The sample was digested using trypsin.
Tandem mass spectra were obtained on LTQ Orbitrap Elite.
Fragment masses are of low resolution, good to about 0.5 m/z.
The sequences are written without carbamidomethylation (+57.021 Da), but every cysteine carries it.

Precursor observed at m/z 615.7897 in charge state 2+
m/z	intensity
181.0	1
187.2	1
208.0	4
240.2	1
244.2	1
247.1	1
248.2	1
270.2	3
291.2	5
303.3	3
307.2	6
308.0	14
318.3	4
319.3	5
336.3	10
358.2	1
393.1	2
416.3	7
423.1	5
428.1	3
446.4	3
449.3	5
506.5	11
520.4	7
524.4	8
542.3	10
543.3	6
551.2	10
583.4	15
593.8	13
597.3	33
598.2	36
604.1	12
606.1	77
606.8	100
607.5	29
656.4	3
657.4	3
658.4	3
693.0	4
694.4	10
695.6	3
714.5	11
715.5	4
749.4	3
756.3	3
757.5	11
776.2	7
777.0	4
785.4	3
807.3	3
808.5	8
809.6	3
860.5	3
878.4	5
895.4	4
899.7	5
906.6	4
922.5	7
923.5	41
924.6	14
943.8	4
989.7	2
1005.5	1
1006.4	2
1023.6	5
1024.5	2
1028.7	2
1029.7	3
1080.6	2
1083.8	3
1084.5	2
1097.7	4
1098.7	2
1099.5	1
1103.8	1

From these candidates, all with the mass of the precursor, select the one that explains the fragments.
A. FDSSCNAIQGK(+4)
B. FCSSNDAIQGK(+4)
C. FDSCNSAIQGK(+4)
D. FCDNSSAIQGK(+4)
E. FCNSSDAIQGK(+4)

Option D. The b and y ion matches total 10 for A, 13 for B, 10 for C, 15 for D and 13 for E.

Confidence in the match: 99%
Labelled peaks:
308.0 → b(2)
318.3 → y(3)-H2O
319.3 → y(3)-NH3
336.3 → y(3)
423.1 → b(3)
449.3 → y(4)
520.4 → y(5)
542.3 → y(10)++
606.8 → prec-H2O++
694.4 → y(7)
808.5 → y(8)
809.6 → y(8) 13C
878.4 → b(8)-NH3
895.4 → b(8)
906.6 → y(9)-NH3
923.5 → y(9)
924.6 → y(9) 13C
1005.5 → b(9)-H2O
1006.4 → b(9)-NH3
1023.6 → b(9)
1024.5 → b(9) 13C
1080.6 → b(10)